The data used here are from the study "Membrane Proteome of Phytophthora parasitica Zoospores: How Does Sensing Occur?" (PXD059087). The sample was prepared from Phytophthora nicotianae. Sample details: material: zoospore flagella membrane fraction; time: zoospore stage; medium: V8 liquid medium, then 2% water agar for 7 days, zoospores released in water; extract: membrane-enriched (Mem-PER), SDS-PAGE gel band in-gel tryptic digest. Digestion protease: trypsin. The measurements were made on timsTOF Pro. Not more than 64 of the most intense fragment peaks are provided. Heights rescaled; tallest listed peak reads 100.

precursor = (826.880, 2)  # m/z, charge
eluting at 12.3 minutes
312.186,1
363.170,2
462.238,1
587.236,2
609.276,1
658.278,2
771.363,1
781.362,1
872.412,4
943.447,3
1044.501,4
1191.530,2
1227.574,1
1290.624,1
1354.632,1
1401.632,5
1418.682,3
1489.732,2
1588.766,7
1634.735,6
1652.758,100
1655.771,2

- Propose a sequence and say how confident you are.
  YAQVM[+15.9949]TATLAC[+57.0215]DHR (confidence 0.99)

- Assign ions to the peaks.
  b3 (363.17); b4 (462.24); y4 (587.24); b5 (609.28); y5 (658.28); y6 (771.36); b7 (781.36); y7 (872.41); y8 (943.45); y9 (1044.50); y10 (1191.53); y12-NH3 (1401.63); prec (1652.76)